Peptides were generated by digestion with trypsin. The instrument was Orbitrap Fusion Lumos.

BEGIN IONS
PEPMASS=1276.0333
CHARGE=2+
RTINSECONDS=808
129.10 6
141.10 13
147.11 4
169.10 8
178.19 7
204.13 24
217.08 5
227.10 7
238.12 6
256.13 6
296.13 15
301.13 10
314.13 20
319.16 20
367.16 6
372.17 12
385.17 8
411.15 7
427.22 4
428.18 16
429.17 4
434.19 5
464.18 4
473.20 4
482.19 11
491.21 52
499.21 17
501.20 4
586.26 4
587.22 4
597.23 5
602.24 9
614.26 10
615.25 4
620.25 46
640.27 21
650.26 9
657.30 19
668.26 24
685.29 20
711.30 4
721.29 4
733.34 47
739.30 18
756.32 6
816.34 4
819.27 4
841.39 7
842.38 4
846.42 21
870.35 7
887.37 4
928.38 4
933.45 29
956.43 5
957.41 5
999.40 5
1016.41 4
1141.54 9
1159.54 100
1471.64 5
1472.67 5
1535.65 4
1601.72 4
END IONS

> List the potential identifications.
APSENWAMEGGM[Oxidation]DPESLLEGDDGK
P(correct): 99%

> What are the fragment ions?
129.10 = y1-H2O | 141.10 = a2 | 147.11 = y1 | 169.10 = b2 | 204.13 = y2 | 217.08 = int SE | 227.10 = int PE | 238.12 = b3-H2O | 256.13 = b3 | 296.13 = int PSE-H2O | 301.13 = int NW | 314.13 = int PSE | 319.16 = y3 | 367.16 = b4-H2O | 372.17 = int NWA | 385.17 = b4 | 427.22 = int PESL | 428.18 = int PSEN | 434.19 = y4 | 473.20 = y5-H2O | 482.19 = b5-NH3 | 491.21 = y5 | 499.21 = b5 | 602.24 = y6-H2O | 614.26 = int PSENW | 620.25 = y6 | 657.30 = a6 | 668.26 = b6-NH3 | 685.29 = b6 | 711.30 = y13(2+) | 733.34 = y7 | 739.30 = b7-NH3 | 756.32 = b7 | 846.42 = y8 | 870.35 = b8-NH3 | 887.37 = b8 | 933.45 = y9 | 999.40 = b9-NH3 | 1016.41 = b9 | 1141.54 = y11-H2O | 1159.54 = y11 | 1535.65 = y15

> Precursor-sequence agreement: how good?
m/z (calc) = 1276.0336; error = -0.2 ppm.

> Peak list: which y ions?
y1, y2, y3, y4, y5, y6, y7, y8, y9, y11, y13 and y15.

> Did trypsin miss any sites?
It has none.